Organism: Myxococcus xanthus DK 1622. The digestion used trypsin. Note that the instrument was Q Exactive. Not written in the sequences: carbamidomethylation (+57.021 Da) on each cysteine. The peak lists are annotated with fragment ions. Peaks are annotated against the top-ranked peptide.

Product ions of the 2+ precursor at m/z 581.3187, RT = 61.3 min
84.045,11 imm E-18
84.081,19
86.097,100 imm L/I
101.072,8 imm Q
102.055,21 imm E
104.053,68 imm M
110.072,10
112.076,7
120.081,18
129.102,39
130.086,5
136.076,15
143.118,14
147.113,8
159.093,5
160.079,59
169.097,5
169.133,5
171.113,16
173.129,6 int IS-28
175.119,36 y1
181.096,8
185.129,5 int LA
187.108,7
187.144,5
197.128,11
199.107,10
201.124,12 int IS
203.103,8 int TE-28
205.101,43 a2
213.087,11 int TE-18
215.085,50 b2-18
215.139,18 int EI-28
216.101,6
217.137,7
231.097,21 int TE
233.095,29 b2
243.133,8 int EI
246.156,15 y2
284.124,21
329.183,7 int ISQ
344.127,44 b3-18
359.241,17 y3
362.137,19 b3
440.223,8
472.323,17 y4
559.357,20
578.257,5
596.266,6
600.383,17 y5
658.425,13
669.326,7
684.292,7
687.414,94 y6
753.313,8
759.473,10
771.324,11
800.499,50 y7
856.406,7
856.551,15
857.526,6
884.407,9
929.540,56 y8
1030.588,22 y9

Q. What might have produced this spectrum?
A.
#1 MTEISQILAR (prob. 0.99)

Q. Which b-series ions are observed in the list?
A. b2 and b3.

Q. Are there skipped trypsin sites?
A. Count: 0.

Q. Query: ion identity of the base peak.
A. At m/z 86.097: imm L/I, corresponding to the immonium ion of leucine or isoleucine.